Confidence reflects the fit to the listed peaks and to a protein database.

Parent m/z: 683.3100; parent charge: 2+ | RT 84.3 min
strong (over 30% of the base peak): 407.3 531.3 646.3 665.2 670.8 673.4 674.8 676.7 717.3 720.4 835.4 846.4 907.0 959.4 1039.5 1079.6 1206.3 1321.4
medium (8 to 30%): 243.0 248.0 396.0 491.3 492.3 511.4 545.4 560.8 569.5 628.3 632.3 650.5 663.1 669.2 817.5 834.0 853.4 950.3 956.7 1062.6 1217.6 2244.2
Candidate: WGYIEADPETGK (strong)
PTMs: none | Formula: C62H88N14O21 | Theoretical neutral mass: 1364.6248 Da | Bonds covered: 5 of 11 | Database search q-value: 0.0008 | Protein match: Glutamate synthase (NADPH), homotetrameric (dnm_073720, A0A975BU42) | Residues: 418-429 | Neutral mass: 1364.605 Da | Order taken from the database: W1-Y3, P8-K12
Fragment ions: 531.3: y5 | 674.8: precursor-H2O²⁺ | 846.4: y8 | 835.4: b7 | 959.4: y9 | 717.3: y7 | 407.3: b3 | 646.3: y6 | 720.4: b6 | 492.3: a4 | 817.5: b7-H2O | 628.3: y6-H2O | 632.3: b5-NH3

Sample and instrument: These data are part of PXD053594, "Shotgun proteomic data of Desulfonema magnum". The material is from Desulfonema magnum str. Montpellier. Sample conditions: material: cells; medium: benzoate; extract: whole-cell lysate, in-solution tryptic digest (shotgun). The digesting enzyme was trypsin. The data come from Bruker Daltonics amaZon series. MS2 resolution: low (0.5 m/z tolerance).